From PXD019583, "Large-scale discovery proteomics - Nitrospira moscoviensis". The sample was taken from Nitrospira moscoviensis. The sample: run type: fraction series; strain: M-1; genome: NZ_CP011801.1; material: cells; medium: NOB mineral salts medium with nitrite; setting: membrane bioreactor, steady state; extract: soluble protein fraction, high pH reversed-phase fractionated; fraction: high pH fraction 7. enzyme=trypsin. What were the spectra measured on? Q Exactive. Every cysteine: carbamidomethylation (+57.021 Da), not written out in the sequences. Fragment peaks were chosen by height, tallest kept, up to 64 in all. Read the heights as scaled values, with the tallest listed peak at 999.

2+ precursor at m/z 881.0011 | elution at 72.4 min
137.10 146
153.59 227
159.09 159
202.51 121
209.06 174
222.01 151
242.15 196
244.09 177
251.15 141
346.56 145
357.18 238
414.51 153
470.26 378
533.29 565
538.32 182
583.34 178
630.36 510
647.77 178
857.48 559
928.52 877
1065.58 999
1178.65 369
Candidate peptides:
* LLDAGLLHANLPTVTGR - 90%
Formula: C78H133N23O23 | Share of listed intensity explained: 76% | Bond coverage: 6 of 16 | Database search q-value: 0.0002 | Protein: Dihydroxy-acid dehydratase (ilvD, A0A0K2GGT9) | Residues: 333-349 | Protein's organism: Nitrospira moscoviensis | Order taken from the database: L1-G5, N10-L11, P12-R17
Peak annotations: 630.36 (y6), 857.48 (y8), 928.52 (y9), 1065.58 (y10), 533.29 (y10++), 1178.65 (y11), 470.26 (b5), 583.34 (b6), 242.15 (AGL internal), 244.09 (DAG internal), 251.15 (LH internal), 357.18 (LDAG internal)